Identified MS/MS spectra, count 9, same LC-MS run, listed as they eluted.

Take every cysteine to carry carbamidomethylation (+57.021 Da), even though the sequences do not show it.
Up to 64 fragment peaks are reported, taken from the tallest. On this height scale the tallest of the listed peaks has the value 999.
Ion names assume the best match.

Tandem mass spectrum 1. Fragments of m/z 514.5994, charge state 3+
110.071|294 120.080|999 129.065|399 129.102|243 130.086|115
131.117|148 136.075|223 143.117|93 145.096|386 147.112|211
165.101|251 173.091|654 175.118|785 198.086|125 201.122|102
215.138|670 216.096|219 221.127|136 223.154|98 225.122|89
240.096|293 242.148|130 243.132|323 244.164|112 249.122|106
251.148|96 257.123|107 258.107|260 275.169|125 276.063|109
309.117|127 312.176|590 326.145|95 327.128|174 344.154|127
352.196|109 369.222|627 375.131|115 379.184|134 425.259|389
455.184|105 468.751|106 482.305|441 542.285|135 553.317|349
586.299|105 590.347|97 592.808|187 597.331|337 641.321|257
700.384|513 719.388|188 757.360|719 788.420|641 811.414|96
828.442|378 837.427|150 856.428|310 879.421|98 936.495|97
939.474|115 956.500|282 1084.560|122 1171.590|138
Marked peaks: 120.080: F immonium | 175.118: y1 | 215.138: a2 | 312.176: y2 | 700.384: y5 | 425.259: y3 | 828.442: y6 | 553.317: y4 | 243.132: b2 | 110.071: H immonium | 956.500: y7 | 641.321: y10-H2O^2 | 1171.590: y9 | 344.154: internal QSQ | 1084.560: y8 | 939.474: y7-NH3 | 586.299: y9^2 | 811.414: y6-NH3 | 326.145: internal QSQ-H2O | 225.122: b2-H2O
Hits:
- IEQSQQQFQIHR - 0.99
Theoretical neutral mass: 1540.7746 Da | Mass error: +1.1 ppm | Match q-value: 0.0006

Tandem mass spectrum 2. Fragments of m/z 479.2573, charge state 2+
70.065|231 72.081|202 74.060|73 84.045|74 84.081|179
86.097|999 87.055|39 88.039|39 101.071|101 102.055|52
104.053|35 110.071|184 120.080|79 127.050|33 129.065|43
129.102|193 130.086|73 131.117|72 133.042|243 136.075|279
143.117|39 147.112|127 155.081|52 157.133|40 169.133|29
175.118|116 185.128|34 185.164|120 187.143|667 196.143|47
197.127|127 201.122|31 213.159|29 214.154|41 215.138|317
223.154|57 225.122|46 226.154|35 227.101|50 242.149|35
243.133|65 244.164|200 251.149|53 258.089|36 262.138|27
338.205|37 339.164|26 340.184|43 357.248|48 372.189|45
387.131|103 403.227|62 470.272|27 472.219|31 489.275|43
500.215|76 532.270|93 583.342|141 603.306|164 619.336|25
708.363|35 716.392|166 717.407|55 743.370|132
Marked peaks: 86.097: L/I immonium | 187.143: a2 | 215.138: b2 | 133.042: C(cam) immonium | 70.065: P immonium | 244.164: y2 | 129.102: y1-H2O | 84.081: K-NH3 immonium | 583.342: y5 | 743.370: y6 | 147.112: y1 | 197.127: b2-H2O | 387.131: internal CPE | 500.215: internal LCPE | 84.045: E-H2O immonium | 74.060: a1 | 130.086: y1-NH3 | 243.133: internal EL | 102.055: E immonium | 227.101: internal PE | 357.248: y3 | 225.122: internal EL-H2O | 372.189: y6^2 | 340.184: internal PEL | 258.089: internal CP | 226.154: y2-H2O | 472.219: b4
Hits:
- TLCPELPK - 0.99
Theoretical neutral mass: 956.5001 Da | Mass error: -0.1 ppm | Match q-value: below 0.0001

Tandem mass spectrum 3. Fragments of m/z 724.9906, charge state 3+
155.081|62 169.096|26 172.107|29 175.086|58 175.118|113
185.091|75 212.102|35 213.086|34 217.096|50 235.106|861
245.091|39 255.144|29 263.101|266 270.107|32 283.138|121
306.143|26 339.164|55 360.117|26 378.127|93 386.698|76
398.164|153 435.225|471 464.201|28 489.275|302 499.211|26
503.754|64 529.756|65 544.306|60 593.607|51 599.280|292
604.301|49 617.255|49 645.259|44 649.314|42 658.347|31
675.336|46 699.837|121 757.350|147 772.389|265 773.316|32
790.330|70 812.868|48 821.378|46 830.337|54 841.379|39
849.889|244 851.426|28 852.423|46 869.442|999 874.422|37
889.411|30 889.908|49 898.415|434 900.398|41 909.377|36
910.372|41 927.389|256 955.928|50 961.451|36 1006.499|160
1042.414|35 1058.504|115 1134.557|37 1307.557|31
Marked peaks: 869.442: y9 | 235.106: a2 | 435.225: y9^2 | 898.415: y17^2 | 489.275: y5 | 599.280: y17^3 | 263.101: b2 | 772.389: y8 | 849.889: y16^2 | 1006.499: y10 | 398.164: internal DPGQ | 757.350: y14^2 | 283.138: internal PGQ | 699.837: y13^2 | 175.118: y1 | 378.127: b3 | 386.698: y8^2 | 185.091: internal DP-CO | 503.754: y10^2 | 155.081: internal PG | 955.928: y18^2 | 889.908: y17-NH3^2 | 604.301: y6 | 812.868: y15-NH3^2 | 821.378: y15^2 | 675.336: y7 | 852.423: y9-NH3 | 649.314: y12^2 | 245.091: b2-H2O | 841.379: y16-NH3^2 | 1134.557: y11 | 213.086: internal DP | 270.107: internal DPG | 889.411: y17-H2O^2 | 851.426: y9-H2O | 169.096: internal PA | 499.211: internal PGQDT | 360.117: b3-H2O
Hits:
- DFDPGQDTYQHPPADGGSLR - 0.99
Theoretical neutral mass: 2171.9508 Da | Mass error: -0.4 ppm | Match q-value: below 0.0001

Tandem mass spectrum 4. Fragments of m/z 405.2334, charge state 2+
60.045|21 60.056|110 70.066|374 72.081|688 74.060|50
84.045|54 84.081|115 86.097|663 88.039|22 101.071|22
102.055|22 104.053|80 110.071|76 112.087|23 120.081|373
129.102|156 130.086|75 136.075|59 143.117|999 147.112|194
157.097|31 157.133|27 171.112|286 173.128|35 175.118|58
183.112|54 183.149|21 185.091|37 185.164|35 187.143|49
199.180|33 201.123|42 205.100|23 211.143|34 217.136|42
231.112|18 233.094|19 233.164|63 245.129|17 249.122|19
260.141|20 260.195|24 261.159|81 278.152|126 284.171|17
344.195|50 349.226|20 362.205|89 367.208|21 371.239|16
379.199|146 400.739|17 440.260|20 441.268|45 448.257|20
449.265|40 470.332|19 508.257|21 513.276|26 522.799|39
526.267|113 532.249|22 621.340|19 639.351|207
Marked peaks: 143.117: a2 | 72.081: V immonium | 86.097: L/I immonium | 120.081: F immonium | 171.112: b2 | 639.351: y5 | 147.112: y1 | 129.102: y1-H2O | 379.199: y3 | 278.152: y2 | 84.081: K-NH3 immonium | 526.267: y4 | 362.205: internal LFT | 261.159: internal LF | 104.053: M immonium | 130.086: y1-NH3 | 233.164: internal LF-CO | 74.060: T immonium | 344.195: internal LFT-H2O | 205.100: internal TM-CO | 508.257: y4-H2O | 260.141: y2-H2O | 621.340: y5-H2O | 233.094: internal TM | 249.122: internal FT | 231.112: internal FT-H2O
Hits:
- AVLFTMK - 0.99
Theoretical neutral mass: 808.4517 Da | Mass error: +0.7 ppm | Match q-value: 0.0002

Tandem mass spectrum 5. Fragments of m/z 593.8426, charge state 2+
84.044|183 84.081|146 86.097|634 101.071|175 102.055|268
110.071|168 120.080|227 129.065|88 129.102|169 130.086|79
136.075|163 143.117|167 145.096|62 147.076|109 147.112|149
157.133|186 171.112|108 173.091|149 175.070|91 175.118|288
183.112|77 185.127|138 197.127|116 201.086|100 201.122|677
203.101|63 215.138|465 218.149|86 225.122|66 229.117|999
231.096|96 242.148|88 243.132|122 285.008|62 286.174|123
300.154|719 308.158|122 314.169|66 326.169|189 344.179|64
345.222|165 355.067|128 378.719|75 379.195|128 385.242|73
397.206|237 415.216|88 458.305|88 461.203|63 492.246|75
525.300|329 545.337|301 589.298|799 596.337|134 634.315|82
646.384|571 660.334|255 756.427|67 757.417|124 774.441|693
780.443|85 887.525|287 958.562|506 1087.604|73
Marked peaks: 229.117: b2 | 300.154: b3 | 774.441: y7 | 201.122: a2 | 86.097: L/I immonium | 646.384: y6 | 958.562: y9 | 545.337: y5 | 175.118: y1 | 887.525: y8 | 102.055: E immonium | 157.133: internal AL-CO | 84.044: E-H2O immonium | 101.071: Q immonium | 143.117: internal IG-CO | 345.222: y3 | 173.091: internal EA-CO | 185.127: internal AL | 757.417: y7-NH3 | 171.112: internal IG | 201.086: internal EA | 242.148: internal LQ | 458.305: y4 | 378.719: y7-H2O^2 | 1087.604: y10 | 756.427: y7-H2O | 314.169: internal EAL
Hits:
- VEALQTSIGIR - 0.99
Theoretical neutral mass: 1185.6717 Da | Mass error: -0.9 ppm | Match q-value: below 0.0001
Likely co-fragmented peptide: EITALAPPTM(+15.99)K (2+, m/z 594.32): 147.112: y1 | 243.132: b2 | 344.179: b3 | 415.216: b4 | 492.246: y4 | 589.298: y5 | 660.334: y6

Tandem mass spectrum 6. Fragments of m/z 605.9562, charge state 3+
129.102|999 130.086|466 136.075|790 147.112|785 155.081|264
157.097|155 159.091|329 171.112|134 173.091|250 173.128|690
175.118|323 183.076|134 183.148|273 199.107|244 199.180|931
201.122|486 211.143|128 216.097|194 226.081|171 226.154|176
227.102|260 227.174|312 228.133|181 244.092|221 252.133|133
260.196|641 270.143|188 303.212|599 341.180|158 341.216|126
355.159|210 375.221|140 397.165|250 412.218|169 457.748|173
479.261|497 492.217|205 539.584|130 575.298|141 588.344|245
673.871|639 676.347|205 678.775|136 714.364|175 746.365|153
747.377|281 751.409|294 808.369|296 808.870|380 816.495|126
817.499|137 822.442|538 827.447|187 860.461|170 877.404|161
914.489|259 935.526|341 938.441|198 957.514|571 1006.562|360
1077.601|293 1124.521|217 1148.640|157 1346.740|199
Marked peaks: 129.102: y1-H2O | 147.112: y1 | 173.128: a2 | 260.196: y2 | 201.122: b2 | 130.086: y1-NH3 | 808.870: y13^2 M+1 | 159.091: W immonium | 808.369: y13^2 | 1124.521: y9 | 355.159: internal PEQ | 492.217: internal PEQH | 676.347: y6 | 938.441: y8 | 575.298: y5 | 375.221: y3
Hits:
- LSPEQHWDFTAEDLK - 0.99
Theoretical neutral mass: 1814.8475 Da | Mass error: -0.4 ppm | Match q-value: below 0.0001

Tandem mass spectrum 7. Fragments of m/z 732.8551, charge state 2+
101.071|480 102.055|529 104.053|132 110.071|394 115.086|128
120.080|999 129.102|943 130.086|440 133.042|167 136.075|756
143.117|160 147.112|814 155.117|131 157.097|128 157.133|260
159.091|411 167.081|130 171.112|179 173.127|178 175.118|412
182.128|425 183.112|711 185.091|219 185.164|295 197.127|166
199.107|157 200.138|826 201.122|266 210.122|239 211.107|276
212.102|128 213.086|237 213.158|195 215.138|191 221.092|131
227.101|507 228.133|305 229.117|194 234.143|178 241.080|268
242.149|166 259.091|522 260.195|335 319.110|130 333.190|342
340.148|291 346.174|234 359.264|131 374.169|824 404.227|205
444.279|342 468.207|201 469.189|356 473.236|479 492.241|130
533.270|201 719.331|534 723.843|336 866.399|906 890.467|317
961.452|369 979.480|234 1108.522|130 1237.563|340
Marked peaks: 120.080: F immonium | 129.102: y1-H2O | 866.399: y7 | 200.138: a2 | 147.112: y1 | 719.331: y6 | 102.055: E immonium | 259.091: internal EE | 101.071: a1 | 130.086: y1-NH3 | 159.091: W immonium | 469.189: b4-NH3 | 333.190: y2 | 1237.563: y10 | 723.843: precursor-H2O^2 | 228.133: b2 | 340.148: b3-NH3 | 211.107: b2-NH3 | 241.080: internal EE-H2O | 201.122: internal VE-CO | 210.122: b2-H2O | 979.480: y8 | 404.227: y3 | 533.270: y4 | 468.207: b4-H2O | 229.117: internal VE | 1108.522: y9
Hits:
- QVEEIFGEEAWK - 0.99
Theoretical neutral mass: 1463.6933 Da | Mass error: +1.6 ppm | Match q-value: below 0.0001

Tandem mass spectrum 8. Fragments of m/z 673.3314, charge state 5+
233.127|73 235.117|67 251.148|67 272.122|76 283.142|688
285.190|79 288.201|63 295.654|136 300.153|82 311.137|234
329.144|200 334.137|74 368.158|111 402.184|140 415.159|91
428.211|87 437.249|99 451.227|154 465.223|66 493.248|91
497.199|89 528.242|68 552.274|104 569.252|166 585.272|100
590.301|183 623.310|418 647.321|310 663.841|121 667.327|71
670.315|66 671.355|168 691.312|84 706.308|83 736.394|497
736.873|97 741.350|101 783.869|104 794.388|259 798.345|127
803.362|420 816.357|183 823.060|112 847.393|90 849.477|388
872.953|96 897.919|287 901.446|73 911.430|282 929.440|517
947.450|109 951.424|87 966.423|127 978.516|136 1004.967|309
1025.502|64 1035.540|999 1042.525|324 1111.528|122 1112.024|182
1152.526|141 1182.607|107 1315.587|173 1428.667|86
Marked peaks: 929.440: b9 | 803.362: y7 | 1042.525: b10 | 1004.967: y18^2 | 897.919: y16^2 | 911.430: b9-H2O | 329.144: internal GGVD | 816.357: b8 | 1112.024: y21^2 M+1 | 1315.587: y11 | 569.252: y5 | 1152.526: y10 | 402.184: y7^2 | 798.345: b8-H2O | 966.423: y8 | 1111.528: y21^2 | 947.450: y17^2 | 741.350: y21^3 | 585.272: b5 | 847.393: y15^2 | 1428.667: y12 | 706.308: y6 | 272.122: internal GVD | 901.446: a9 | 465.223: b9^2 | 670.315: y18^3 | 1025.502: b10-NH3
Hits:
- YQGHVGSSLIVGGVDVTGAHLYSVYPHGSYDK - 0.99
Theoretical neutral mass: 3361.6368 Da | Mass error: -4.8 ppm | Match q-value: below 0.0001

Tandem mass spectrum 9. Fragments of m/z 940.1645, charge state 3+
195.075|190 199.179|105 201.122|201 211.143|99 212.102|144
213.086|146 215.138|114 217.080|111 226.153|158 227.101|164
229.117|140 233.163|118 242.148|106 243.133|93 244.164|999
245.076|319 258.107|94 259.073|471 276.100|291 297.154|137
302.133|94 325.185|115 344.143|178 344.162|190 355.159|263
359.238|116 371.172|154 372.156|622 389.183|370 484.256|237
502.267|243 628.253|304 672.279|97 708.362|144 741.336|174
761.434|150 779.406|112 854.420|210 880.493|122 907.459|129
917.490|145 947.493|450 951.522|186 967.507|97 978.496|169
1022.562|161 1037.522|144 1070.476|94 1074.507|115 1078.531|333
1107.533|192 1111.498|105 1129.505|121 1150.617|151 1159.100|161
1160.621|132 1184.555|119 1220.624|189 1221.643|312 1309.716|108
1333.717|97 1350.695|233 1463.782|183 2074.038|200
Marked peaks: 244.164: y2 | 372.156: b3-NH3 | 259.073: b2-NH3 | 389.183: b3 | 1221.643: y12 | 628.253: internal PEQSAD | 276.100: b2 | 355.159: internal PEQ | 502.267: b4 | 484.256: b4-H2O | 1350.695: y13 | 201.122: internal DL-CO | 951.522: y9 | 1463.782: y14 | 227.101: internal PE | 1022.562: y10 | 1159.100: y22^2 | 226.153: y2-H2O | 371.172: b3-H2O | 1150.617: y11 | 761.434: y7-H2O | 213.086: internal DP | 212.102: b2-CH4SO | 229.117: internal DL | 1129.505: b10 | 325.185: b3-CH4SO | 215.138: internal LE-CO | 1111.498: b10-H2O | 211.143: internal LP | 258.107: internal EQ | 243.133: internal LE
Hits:
- QM(+15.99)LLPEQSADLLLEAQAATGHIIDPK - 0.90
Theoretical neutral mass: 2817.4582 Da | Mass error: +4.8 ppm | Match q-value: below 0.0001

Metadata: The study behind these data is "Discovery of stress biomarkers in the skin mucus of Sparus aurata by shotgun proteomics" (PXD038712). Species of origin: Sparus aurata. Gilthead seabream were exposed to mild and more intense levels of different stressors (overcrowding, repeated net-handling, hypoxia) in triplicate tanks, with four fish per tank sampled. Skin mucus proteomes were profiled by shotgun proteomics to find minimally invasive stress biomarkers and stress-related pathway changes. Sample details: material: skin mucus; treatment: hypoxia. Enzyme used for proteolysis: trypsin. Spectra from Q Exactive.